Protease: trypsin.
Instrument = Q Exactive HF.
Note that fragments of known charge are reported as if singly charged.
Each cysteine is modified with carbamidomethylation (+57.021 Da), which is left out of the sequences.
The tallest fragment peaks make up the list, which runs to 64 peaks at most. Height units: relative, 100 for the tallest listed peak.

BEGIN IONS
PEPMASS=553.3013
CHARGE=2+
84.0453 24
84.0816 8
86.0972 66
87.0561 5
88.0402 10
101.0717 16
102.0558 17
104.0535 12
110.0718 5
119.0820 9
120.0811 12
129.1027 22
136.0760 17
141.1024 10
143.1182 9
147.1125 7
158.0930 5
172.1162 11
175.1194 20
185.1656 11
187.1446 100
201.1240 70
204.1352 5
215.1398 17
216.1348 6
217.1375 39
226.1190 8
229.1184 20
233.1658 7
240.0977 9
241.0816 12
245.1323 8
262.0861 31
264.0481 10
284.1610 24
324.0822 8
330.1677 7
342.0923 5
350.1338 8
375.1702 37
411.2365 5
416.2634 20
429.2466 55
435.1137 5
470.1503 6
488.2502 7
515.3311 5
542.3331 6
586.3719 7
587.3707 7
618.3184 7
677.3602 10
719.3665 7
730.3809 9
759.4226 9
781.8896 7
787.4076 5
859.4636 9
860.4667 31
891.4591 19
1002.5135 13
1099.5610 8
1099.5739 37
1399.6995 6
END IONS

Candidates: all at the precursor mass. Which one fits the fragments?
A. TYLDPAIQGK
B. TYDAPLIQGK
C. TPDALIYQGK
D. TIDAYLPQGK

D (TIDAYLPQGK). How many b and y ions match? 2 for A, 2 for B, 2 for C and 8 for D.

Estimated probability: 0.90
Identified fragments:
m/z 84.0453: imm. Q-NH3
m/z 84.0816: imm. K-NH3
m/z 86.0972: imm. L/I
m/z 88.0402: imm. D
m/z 101.0717: imm. Q
m/z 129.1027: y1-H2O
m/z 136.0760: imm. Y
m/z 147.1125: y1
m/z 187.1446: a2
m/z 204.1352: y2
m/z 215.1398: b2
m/z 330.1677: b3
m/z 350.1338: internal-DAY
m/z 411.2365: y4-H2O
m/z 429.2466: y4
m/z 542.3331: y5
m/z 677.3602: b6
m/z 891.4591: y8